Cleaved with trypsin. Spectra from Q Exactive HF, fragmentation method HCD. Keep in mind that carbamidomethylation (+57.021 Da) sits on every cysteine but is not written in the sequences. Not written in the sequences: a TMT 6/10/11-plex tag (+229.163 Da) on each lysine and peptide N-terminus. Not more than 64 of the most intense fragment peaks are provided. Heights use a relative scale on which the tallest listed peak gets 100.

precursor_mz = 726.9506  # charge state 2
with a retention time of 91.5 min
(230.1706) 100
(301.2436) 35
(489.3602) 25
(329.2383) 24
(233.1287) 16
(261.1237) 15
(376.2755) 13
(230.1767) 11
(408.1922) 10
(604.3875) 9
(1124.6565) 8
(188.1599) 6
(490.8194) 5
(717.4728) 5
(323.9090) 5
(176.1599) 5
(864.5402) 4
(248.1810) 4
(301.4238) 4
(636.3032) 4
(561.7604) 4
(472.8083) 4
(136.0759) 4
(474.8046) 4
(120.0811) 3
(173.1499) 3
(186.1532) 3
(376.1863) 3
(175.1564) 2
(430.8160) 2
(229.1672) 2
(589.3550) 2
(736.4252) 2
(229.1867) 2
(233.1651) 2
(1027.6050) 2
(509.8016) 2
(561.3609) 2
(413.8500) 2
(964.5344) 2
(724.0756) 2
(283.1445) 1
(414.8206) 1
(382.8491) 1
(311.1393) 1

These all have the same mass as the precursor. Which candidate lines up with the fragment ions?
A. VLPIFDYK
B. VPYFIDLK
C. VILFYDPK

Answer: B
Counting the matched b and y ions gives 3 for A, 11 for B and 3 for C.

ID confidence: 99%
Fragment ions: 376.2755 [y1] | 489.3602 [y2] | 604.3875 [y3] | 717.4728 [y4] | 864.5402 [y5] | 1027.6050 [y6] | 1124.6565 [y7] | 329.2383 [b1] | 589.3550 [b3] | 736.4252 [b4] | 964.5344 [b6] | 301.2436 [a1] | 561.3609 [a3] | 376.1863 [int FID] | 408.1922 [int PYF] | 636.3032 [int PYFID] | 120.0811 [Imm-F] | 136.0759 [Imm-Y] | 230.1706 [intact tag]